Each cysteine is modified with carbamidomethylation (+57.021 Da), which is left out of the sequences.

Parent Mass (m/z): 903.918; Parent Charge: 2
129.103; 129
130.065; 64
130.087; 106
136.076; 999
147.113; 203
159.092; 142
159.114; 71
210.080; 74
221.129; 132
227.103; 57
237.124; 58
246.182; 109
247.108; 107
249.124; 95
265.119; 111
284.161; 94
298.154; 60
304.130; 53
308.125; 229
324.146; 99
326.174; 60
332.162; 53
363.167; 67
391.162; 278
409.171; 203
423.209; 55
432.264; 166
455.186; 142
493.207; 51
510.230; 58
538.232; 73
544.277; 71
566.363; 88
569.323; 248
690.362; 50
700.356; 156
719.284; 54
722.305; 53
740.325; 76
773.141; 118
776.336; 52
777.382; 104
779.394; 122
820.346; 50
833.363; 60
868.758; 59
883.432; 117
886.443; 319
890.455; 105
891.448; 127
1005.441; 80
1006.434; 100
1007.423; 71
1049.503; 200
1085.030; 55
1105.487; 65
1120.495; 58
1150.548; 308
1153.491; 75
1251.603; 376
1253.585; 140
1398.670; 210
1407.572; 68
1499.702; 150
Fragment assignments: 147.11 y1 +K; 246.18 y2 +V; 432.26 y3 +W; 569.32 y4 +H; 700.36 y5 +M; 886.44 y6 +W; 1049.50 y7 +Y; 1150.55 y8 +T; 1251.60 y9 +T; 1398.67 y10 +F; 1499.70 y11 +T; 308.13 b3 +SGY; 409.17 b4 +T; 129.10 y1-H2O; 130.09 y1-NH3; 391.16 b4-H2O; 538.23 b5-H2O; 740.33 b7-H2O; 221.13 int TF-CO; 237.12 int YT-CO; 247.11 int YT-H2O; 249.12 int TF; 265.12 int YT; 324.15 int HW; 455.19 int WMH; 136.08 imm. Y; 159.09 imm. W
Leading candidate: SGYTFTTYWMHWVK (prob. 0.99)
Chemical formula: C88H115N19O21S
Calculated monoisotopic mass: 1805.8236 Da
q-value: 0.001
Protein: ScFv 6H8 protein (scFv 6H8, Q7TQM2)
Taxon: Mus musculus

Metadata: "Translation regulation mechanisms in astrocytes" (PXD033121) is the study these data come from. Sample from Mus musculus. The digestion used trypsin. For these measurements the instrument was Q Exactive HF and fragmentation was done by HCD.